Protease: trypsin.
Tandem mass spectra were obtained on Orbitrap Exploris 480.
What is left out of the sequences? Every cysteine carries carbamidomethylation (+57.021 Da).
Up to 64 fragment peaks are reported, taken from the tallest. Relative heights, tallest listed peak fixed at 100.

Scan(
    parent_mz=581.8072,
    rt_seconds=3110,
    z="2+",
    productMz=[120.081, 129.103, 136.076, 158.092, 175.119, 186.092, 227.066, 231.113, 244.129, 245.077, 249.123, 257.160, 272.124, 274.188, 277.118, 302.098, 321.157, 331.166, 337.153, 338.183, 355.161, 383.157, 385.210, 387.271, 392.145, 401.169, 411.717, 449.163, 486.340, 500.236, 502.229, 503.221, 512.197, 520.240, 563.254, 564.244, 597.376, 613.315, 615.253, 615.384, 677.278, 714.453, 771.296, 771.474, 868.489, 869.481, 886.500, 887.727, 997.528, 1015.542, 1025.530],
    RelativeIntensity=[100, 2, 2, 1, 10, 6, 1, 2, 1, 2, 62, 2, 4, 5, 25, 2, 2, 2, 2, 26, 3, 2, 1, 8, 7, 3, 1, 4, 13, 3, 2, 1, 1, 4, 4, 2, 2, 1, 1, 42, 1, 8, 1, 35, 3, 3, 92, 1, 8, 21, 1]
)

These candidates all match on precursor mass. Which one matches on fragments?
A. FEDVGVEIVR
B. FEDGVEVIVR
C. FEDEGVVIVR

FEDGVEVIVR, candidate B. Ion matches (b and y): 9 for A, 13 for B and 10 for C.

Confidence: high
Fragment assignments: 120.08: immonium F; 886.50: y8; 249.12: a2; 615.38: y5; 771.47: y7; 277.12: b2; 1015.54: y9; 486.34: y4; 175.12: y1; 387.27: y3; 714.45: y6; 997.53: y9-H2O; 392.15: b3; 274.19: y2; 272.12: int DGV; 449.16: b4; 401.17: int EDGV; 868.49: y8-H2O; 869.48: y8-NH3; 597.38: y5-H2O; 245.08: int ED; 302.10: int EDG; 257.16: y2-NH3; 158.09: y1-NH3; 677.28: b6; 227.07: int ED-H2O; 385.21: int GVEV